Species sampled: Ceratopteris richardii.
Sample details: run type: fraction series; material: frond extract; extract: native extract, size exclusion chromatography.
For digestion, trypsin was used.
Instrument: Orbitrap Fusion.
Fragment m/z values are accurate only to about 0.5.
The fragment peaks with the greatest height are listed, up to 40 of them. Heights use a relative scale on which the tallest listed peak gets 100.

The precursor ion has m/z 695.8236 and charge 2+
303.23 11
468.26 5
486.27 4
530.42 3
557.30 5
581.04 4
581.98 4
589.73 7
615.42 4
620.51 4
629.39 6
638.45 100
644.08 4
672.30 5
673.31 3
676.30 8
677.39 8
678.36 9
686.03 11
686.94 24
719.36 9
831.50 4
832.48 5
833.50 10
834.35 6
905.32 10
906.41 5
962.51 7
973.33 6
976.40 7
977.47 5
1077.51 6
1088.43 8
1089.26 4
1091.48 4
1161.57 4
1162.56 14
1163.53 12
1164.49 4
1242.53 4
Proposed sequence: DPTTAWWDDKR [99%]
PTMs: none | Calculated monoisotopic mass: 1389.6313 Da | Mass error: +0.9 ppm | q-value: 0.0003 | Protein: Beta-fructofuranosidase (KP509_18G082000, A0A8T2STB2) | Taxon: Ceratopteris richardii | Measured neutral mass: 1389.633 Da | Order not fixed by the main ion series: W7-D8, K10-R11
Annotation:
303.23 11 "y2+"
468.26 5 "b5-H2O+"
486.27 4 "b5+"
530.42 3 "n/a"
557.30 5 "n/a"
581.04 4 "n/a"
581.98 4 "n/a"
589.73 7 "y9++"
615.42 4 "n/a"
620.51 4 "n/a"
629.39 6 "n/a"
638.45 100 "y10++"
644.08 4 "n/a"
672.30 5 "b6+"
673.31 3 "n/a"
676.30 8 "n/a"
677.39 8 "n/a"
678.36 9 "n/a"
686.03 11 "n/a"
686.94 24 "parent-H2O++"
719.36 9 "y5+"
831.50 4 "n/a"
832.48 5 "n/a"
833.50 10 "n/a"
834.35 6 "n/a"
905.32 10 "y6+"
906.41 5 "y6+ isotope"
962.51 7 "n/a"
973.33 6 "b8+"
976.40 7 "y7+"
977.47 5 "y7+ isotope"
1077.51 6 "y8+"
1088.43 8 "b9+"
1089.26 4 "b9+ isotope"
1091.48 4 "n/a"
1161.57 4 "y9-NH3+"
1162.56 14 "n/a"
1163.53 12 "n/a"
1164.49 4 "n/a"
1242.53 4 "n/a"